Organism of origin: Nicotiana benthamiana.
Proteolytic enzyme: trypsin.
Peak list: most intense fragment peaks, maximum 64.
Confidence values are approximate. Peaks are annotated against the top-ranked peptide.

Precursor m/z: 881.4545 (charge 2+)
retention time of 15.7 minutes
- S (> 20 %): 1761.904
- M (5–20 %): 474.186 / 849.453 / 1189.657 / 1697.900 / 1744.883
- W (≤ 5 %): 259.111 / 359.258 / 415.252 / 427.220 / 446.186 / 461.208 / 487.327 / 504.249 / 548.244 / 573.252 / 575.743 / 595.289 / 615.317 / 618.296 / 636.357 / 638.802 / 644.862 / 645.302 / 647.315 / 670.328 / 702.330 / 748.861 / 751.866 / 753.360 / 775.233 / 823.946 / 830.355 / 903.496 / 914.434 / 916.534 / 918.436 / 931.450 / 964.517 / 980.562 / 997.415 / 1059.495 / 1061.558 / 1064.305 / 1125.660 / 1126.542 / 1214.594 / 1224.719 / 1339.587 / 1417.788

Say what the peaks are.
y4 at 487.327 | y9 at 1061.558 | y10 at 1189.657 | y11^2 at 644.862 | y12 at 1417.788 | y14^2 at 823.946 | b4 at 474.186 | b5 at 573.252 | b12^2 at 702.330 | b13^2 at 751.866 | y10-CH4SO at 1125.660 | y11-NH3^2 at 636.357 | prec at 1761.904

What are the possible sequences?
1. DTQEVKM[Oxidation]EQGLQVIK (0.99)

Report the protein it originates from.
YTH domain-containing family protein (LOC104216148, A0A1U7VRD4, Nicotiana sylvestris), residues 570 to 584 (not unique: other genes encoding it, 3).

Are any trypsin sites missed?
It contains 1, located after K6.